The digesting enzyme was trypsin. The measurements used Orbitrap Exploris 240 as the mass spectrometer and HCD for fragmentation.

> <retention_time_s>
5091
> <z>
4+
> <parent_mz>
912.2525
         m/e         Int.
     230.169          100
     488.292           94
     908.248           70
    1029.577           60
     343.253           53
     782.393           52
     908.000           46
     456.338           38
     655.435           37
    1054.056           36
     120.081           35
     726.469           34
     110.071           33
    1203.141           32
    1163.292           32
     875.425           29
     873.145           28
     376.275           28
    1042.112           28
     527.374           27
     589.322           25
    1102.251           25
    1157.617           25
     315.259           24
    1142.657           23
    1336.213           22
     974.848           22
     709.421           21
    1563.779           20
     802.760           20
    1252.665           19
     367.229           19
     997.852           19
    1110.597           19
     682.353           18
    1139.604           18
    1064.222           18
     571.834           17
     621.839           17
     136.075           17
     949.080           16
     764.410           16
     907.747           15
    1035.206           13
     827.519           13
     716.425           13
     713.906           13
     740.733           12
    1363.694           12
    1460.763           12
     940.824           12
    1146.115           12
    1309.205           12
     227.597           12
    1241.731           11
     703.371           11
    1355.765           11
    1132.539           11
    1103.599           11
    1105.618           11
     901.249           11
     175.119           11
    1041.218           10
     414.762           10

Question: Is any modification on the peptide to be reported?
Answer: Yes, this peptide carries a TMT 6/10/11-plex tag on the N-terminus, a TMT 6/10/11-plex tag on K14 and a TMT 6/10/11-plex tag on K28.

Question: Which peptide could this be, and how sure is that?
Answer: (+229.16)-ILAQATSDLVNAIK(+229.16)ADAEGESDLENSRK(+229.16) (0.99)

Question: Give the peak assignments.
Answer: 230.169 intact tag, 488.292 y6 2+, 908.248 precursor-NH3 4+ isotope, 1029.577 b8, 343.253 b1, 782.393 y12 2+, 908.000 precursor-NH3 4+, 456.338 b2, 655.435 b4, 1054.056 y15 2+, 726.469 b5, 1203.141 y18 2+, 875.425 y14 2+, 873.145 y20 3+, 376.275 y1, 1042.112 b16 2+, 527.374 b3, 589.322 y8 2+, 315.259 a1, 1142.657 b9, 1336.213 b22 2+, 1563.779 y12, 1252.665 y19 2+, 367.229 y4 2+, 997.852 y24 3+, 1110.597 y16 2+, 682.353 y10 2+, 1064.222 y26 3+, 949.080 b14 2+, 764.410 y17 3+, 907.747 precursor-H2O 4+, 827.519 b6, 716.425 y4-NH3, 740.733 y16 3+, 1363.694 y10, 1460.763 y23 2+, 1146.115 y17 2+, 1309.205 y20 2+, 1241.731 b10, 1355.765 b11

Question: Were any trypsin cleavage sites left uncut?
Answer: 2 found, after K14 and R27.

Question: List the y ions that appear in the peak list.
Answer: y1, y4, y6, y8, y10, y12, y14, y15, y16, y17, y18, y19, y20, y23, y24 and y26.